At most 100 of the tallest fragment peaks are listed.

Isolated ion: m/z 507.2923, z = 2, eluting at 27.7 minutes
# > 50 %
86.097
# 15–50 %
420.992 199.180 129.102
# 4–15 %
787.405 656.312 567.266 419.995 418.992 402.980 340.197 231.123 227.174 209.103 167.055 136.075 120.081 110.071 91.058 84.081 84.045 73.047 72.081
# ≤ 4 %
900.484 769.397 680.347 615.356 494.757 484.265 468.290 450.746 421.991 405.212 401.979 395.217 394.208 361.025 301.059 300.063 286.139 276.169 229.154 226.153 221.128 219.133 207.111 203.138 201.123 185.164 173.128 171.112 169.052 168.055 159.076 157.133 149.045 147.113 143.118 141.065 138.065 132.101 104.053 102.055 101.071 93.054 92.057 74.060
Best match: LLGDFKHAL
Conf.: 0.99
PTMs: none
Monoisotopic mass: 1012.5706 Da
Precursor mass error: -0.5 ppm
Backbone bonds with an ion: 7 of 8
Taxon: Homo sapiens
Residues the ladder does not order: G3-D4
Peaks accounted for: 84.08 K-NH3 immonium, 86.10 L/I immonium, 110.07 H immonium, 120.08 F immonium, 132.10 y1, 143.12 internal LG-CO, 171.11 internal LG, 199.18 a2, 203.14 y2, 209.10 internal HA, 227.17 b2, 276.17 internal FK, 286.14 internal LGD, 340.20 y3, 394.21 y7²⁺, 450.75 y8²⁺, 468.29 y4, 484.27 internal FKHA, 615.36 y5, 769.40 y7-H2O, 787.41 y7, 900.48 y8

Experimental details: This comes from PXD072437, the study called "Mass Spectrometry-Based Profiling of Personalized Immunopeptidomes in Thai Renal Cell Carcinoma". Species: Homo sapiens. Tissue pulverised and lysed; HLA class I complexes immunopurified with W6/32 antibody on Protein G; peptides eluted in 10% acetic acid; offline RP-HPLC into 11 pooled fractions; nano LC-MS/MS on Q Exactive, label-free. Recorded for this sample: material: kidney tumour tissue; clinical group: renal cell carcinoma; extract: HLA class I immunopeptides (W6/32 immunoprecipitation); fraction: 4. Protease treatment was omitted before the peptides were measured. Instrument = Q Exactive HF.